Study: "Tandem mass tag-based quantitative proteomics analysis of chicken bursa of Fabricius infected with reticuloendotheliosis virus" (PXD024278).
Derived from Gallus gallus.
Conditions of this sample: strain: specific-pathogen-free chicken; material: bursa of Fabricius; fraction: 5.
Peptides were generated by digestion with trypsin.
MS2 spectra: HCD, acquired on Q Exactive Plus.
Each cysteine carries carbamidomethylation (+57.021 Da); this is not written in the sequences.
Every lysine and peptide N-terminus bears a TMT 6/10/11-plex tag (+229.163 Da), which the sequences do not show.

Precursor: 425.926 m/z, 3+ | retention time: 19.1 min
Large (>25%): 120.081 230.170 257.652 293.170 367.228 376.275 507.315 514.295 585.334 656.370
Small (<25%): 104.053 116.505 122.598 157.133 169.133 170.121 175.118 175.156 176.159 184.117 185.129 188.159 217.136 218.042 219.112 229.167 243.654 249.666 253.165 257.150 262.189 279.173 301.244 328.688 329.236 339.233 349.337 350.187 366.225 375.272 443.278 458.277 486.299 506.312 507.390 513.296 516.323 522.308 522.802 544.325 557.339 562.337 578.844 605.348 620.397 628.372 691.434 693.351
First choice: HFAAIMK (confidence 0.99)
Chemical formula: C54[13C]8H100N12[15N]2O12S
Intensity explained: 82%
Backbone bonds with an ion: 6 of 6
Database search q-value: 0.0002
Neutral mass: 1274.756 Da
Explained peaks: 104.053 imm(M), 120.081 imm(F), 157.133 internal AI-CO, 184.117 b1++, 185.129 internal AI, 219.112 internal FA, 230.170 cleaved tag, 257.652 b2++, 293.170 b3++, 328.688 b4++, 339.233 a1, 367.228 b1, 376.275 y1, 486.299 a2, 507.315 y2, 514.295 b2, 557.339 a3, 585.334 b3, 620.397 y3, 628.372 a4, 656.370 b4, 691.434 y4